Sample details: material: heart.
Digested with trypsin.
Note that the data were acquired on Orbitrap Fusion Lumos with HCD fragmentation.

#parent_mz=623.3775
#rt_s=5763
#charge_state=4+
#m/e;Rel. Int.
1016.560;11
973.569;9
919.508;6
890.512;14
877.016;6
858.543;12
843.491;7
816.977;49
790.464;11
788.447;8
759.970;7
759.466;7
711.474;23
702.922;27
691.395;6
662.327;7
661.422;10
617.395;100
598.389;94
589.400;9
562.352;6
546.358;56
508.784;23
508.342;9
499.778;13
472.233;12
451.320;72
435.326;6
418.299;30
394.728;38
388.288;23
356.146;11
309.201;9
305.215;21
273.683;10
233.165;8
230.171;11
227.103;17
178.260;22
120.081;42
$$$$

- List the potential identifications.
  (+304.21)-LQAPEEK(+304.21)LDFLFK(+304.21), 0.99

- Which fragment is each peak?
  451.320 y1 | 598.389 y2 | 711.474 y3 | 858.543 y4 | 973.569 y5 | 418.299 b1 | 546.358 b2 | 617.395 b3 | 843.491 b5 | 702.922 b7^2 | 759.466 b8^2 | 816.977 b9^2 | 890.512 b10^2 | 589.400 a3 | 227.103 internal PE | 356.146 internal PEE | 562.352 internal EK(+304.21) | 661.422 internal K(+304.21)LD | 691.395 internal EEK(+304.21) | 788.447 internal PEEK(+304.21) | 790.464 internal EK(+304.21)LD | 1016.560 internal PEEK(+304.21)LD | 120.081 immonium F | 305.215 intact tag | 759.970 b8^2 13C